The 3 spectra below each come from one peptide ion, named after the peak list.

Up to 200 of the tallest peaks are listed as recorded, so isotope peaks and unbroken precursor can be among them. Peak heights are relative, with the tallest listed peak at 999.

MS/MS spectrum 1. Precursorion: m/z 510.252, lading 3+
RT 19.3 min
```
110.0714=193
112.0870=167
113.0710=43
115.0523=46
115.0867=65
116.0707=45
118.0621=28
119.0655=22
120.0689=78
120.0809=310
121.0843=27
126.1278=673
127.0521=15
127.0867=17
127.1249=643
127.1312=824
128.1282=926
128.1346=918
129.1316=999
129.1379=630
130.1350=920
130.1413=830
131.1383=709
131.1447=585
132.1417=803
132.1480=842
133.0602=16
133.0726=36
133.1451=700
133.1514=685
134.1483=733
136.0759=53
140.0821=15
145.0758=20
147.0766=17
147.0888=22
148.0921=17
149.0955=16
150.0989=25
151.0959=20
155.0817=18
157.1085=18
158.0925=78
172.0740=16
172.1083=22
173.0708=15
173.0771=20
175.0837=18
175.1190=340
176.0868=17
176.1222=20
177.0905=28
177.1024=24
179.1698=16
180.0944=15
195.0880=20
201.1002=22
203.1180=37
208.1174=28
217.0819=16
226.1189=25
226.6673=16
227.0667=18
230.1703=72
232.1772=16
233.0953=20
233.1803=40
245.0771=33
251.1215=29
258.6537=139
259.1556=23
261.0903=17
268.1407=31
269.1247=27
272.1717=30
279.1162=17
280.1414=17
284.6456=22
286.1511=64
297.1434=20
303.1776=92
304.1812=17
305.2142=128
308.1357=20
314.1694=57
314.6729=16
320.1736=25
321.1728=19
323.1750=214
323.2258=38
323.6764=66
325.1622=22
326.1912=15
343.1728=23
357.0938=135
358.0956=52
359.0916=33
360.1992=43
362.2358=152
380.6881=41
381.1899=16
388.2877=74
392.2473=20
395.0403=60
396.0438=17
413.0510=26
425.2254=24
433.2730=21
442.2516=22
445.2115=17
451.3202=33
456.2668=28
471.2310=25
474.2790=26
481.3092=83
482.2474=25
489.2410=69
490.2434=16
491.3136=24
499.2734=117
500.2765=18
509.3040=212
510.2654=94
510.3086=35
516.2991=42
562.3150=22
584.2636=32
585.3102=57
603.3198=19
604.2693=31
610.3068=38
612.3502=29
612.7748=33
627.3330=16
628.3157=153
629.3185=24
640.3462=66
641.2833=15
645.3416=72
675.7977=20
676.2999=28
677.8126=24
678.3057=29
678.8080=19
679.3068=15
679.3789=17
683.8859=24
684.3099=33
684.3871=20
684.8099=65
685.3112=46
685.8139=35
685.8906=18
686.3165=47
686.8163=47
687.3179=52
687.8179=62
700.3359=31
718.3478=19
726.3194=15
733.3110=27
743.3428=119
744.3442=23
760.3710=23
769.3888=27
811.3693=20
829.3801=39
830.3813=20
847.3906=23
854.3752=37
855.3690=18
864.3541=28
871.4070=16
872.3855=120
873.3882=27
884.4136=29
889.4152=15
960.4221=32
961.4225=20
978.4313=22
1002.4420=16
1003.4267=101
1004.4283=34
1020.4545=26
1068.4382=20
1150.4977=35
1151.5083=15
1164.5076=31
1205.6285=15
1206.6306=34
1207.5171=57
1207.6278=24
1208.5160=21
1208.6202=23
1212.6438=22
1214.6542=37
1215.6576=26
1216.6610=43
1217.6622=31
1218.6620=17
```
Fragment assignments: 175.1190 y1 +R | 303.1776 y2 +Q | 516.2991 y4 +GR | 258.6537 y4++ | 645.3416 y5 +E | 323.1750 y5++ | 760.3710 y6 +D | 380.6881 y6++ | 889.4152 y7 +E | 445.2115 y7++ | 297.1434 y7+++ | 1020.4545 y8 +M | 584.2636 y9++ +F | 362.2358 b1 +(+304.21)-G | 640.3462 b3 +FM | 769.3888 b4 +E | 884.4136 b5 +D | 157.1085 y1-H2O | 158.0925 y1-NH3 | 286.1511 y2-NH3 | 442.2516 y3-NH3 | 499.2734 y4-NH3 | 627.3330 y5-H2O | 628.3157 y5-NH3 | 314.1694 y5-H2O++ | 743.3428 y6-NH3 | 871.4070 y7-H2O | 872.3855 y7-NH3 | 1002.4420 y8-H2O | 1003.4267 y8-NH3 | 1150.4977 y9-NH3 | 481.3092 a2 | 612.3502 a3 | 217.0819 int. ED-CO | 227.0667 int. ED-H2O | 233.0953 int. ME-CO | 245.0771 int. ED | 251.1215 int. FM-CO | 261.0903 int. ME | 279.1162 int. FM | 325.1622 int. EGR-H2O | 343.1728 int. EGR | 471.2310 int. EGRQ | 112.0870 immonium R-NH3 | 120.0809 immonium F | 305.2142 cleaved tag | 126.1278 reporter | 127.1249 reporter | 127.1312 reporter | 128.1282 reporter | 128.1346 reporter | 129.1316 reporter | 129.1379 reporter | 130.1350 reporter | 130.1413 reporter | 131.1383 reporter | 131.1447 reporter | 132.1417 reporter | 132.1480 reporter | 133.1451 reporter | 133.1514 reporter | 134.1483 reporter | 121.0843 immonium F 13C | 176.1222 y1 13C | 259.1556 y4++ 13C | 304.1812 y2 13C | 314.6729 y5-H2O++ 13C | 323.6764 y5++ 13C | 381.1899 y6++ 13C | 500.2765 y4-NH3 13C | 629.3185 y5-NH3 13C | 744.3442 y6-NH3 13C | 873.3882 y7-NH3 13C | 1004.4283 y8-NH3 13C | 1151.5083 y9-NH3 13C
ID: (+304.21)-GFMEDEGRQR
P(correct): 99%

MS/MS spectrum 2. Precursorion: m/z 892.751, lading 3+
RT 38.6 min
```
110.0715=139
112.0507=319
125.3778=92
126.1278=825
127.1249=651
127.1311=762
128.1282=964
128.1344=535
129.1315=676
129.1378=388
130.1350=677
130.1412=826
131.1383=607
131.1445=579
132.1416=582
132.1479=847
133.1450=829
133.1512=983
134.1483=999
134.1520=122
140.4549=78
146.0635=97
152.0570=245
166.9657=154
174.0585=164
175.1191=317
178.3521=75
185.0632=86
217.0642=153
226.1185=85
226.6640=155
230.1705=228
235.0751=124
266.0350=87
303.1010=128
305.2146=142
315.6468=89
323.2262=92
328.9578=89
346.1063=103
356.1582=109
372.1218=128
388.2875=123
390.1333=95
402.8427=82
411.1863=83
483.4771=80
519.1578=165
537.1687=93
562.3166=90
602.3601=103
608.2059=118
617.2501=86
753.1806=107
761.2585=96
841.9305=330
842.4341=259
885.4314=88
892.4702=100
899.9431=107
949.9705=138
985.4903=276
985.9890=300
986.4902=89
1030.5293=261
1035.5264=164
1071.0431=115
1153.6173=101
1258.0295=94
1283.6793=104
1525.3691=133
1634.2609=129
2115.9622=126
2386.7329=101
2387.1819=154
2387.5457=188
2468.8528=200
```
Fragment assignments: 175.1191 y1 +R | 1030.5293 y11 | 1283.6793 y14 +PGV | 841.9305 y18++ | 949.9705 y20++ +TD | 985.4903 y21++ +A | 174.0585 b1 +(+42.01)-M | 303.1010 b2 +E | 390.1333 b3 +S | 537.1687 b4 +M(+15.99) | 608.2059 b5 +A | 372.1218 b3-H2O | 519.1578 b4-H2O | 146.0635 a1 | 226.1185 int. PAG | 126.1278 reporter | 127.1249 reporter | 127.1311 reporter | 128.1282 reporter | 128.1344 reporter | 129.1315 reporter | 129.1378 reporter | 130.1350 reporter | 130.1412 reporter | 131.1383 reporter | 131.1445 reporter | 132.1416 reporter | 132.1479 reporter | 133.1450 reporter | 133.1512 reporter | 134.1483 reporter | 134.1520 reporter | 842.4341 y18++ 13C | 985.9890 y21++ 13C | 986.4902 y21++ 13C2
ID: (+42.01)-MESM(+15.99)AVATDGGERPGVPAGSGLSASQR
P(correct): 90%

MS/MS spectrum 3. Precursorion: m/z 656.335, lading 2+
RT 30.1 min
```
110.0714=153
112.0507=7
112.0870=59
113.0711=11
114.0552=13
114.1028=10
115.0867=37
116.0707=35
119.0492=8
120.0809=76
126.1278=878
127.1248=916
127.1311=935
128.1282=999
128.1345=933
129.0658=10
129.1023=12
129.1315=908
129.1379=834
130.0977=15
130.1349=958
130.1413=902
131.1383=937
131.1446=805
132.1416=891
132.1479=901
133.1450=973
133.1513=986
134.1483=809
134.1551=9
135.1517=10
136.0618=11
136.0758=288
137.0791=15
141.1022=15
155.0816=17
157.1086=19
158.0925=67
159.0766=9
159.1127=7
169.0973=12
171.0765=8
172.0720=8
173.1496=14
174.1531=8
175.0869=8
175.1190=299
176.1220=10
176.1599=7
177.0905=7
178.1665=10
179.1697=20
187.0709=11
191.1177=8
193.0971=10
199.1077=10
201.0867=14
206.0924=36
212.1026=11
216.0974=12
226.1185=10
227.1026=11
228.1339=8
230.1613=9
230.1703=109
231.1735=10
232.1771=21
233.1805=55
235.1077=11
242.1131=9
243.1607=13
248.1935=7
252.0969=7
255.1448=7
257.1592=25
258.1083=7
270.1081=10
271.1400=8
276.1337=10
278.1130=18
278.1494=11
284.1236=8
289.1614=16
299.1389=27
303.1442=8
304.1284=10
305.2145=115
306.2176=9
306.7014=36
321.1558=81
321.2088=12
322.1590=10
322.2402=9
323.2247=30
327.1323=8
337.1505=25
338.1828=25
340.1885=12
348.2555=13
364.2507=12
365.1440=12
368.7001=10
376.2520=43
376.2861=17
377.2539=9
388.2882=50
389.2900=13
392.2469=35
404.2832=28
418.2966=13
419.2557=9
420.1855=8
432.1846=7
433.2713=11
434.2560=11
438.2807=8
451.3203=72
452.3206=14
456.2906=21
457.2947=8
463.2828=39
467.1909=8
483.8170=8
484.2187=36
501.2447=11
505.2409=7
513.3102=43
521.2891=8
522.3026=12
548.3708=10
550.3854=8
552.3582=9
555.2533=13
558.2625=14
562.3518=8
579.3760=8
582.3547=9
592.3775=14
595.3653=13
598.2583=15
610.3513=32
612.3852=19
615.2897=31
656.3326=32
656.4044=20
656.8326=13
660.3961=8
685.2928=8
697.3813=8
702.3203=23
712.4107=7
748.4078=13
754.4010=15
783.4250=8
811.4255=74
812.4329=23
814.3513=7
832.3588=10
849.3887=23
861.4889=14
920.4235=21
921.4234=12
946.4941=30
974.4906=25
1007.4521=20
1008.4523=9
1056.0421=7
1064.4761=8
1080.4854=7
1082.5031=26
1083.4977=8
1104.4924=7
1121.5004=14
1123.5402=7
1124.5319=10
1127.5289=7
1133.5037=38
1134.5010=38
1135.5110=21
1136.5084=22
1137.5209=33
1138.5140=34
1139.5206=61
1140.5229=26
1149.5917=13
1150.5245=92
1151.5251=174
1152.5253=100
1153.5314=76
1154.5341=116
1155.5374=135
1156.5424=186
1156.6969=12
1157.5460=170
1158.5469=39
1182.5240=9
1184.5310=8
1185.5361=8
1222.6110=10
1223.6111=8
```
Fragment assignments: 175.1190 y1 +R | 338.1828 y2 +Y | 501.2447 y3 +Y | 558.2625 y4 +G | 615.2897 y5 +G | 702.3203 y6 +S | 849.3887 y7 +F | 920.4235 y8 +A | 392.2469 b1 +(+304.21)-S | 463.2828 b2 +A | 610.3513 b3 +F | 697.3813 b4 +S | 754.4010 b5 +G | 811.4255 b6 +G | 974.4906 b7 +Y | 157.1086 y1-H2O | 158.0925 y1-NH3 | 321.1558 y2-NH3 | 484.2187 y3-NH3 | 598.2583 y5-NH3 | 685.2928 y6-NH3 | 832.3588 y7-NH3 | 364.2507 a1 | 582.3547 a3 | 946.4941 a7 | 656.3326 precursor++ | 278.1130 int. GGY | 365.1440 int. SGGY | 112.0870 immonium R-NH3 | 120.0809 immonium F | 136.0758 immonium Y | 305.2145 cleaved tag | 126.1278 reporter | 127.1248 reporter | 127.1311 reporter | 128.1282 reporter | 128.1345 reporter | 129.1315 reporter | 129.1379 reporter | 130.1349 reporter | 130.1413 reporter | 131.1383 reporter | 131.1446 reporter | 132.1416 reporter | 132.1479 reporter | 133.1450 reporter | 133.1513 reporter | 134.1483 reporter | 134.1551 reporter | 135.1517 reporter | 137.0791 immonium Y 13C | 176.1220 y1 13C | 306.2176 cleaved tag 13C | 322.1590 y2-NH3 13C | 656.8326 precursor++ 13C | 812.4329 b6 13C | 921.4234 y8 13C
ID: (+304.21)-SAFSGGYYR
P(correct): 99%

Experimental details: Source organism: Homo sapiens. LNCaP nuclear lysates treated with RNA ligands; SPROX, TPP or triple helix pulldown; iFASP digestion, TMT 16-plex labelling, offline C18 cleanup; LC-MS/MS on Orbitrap Exploris 480. Conditions of this sample: strain: LNCaP; material: nuclear lysate. The enzyme used for digestion was trypsin. Spectra from Orbitrap Exploris 480, fragmentation method HCD.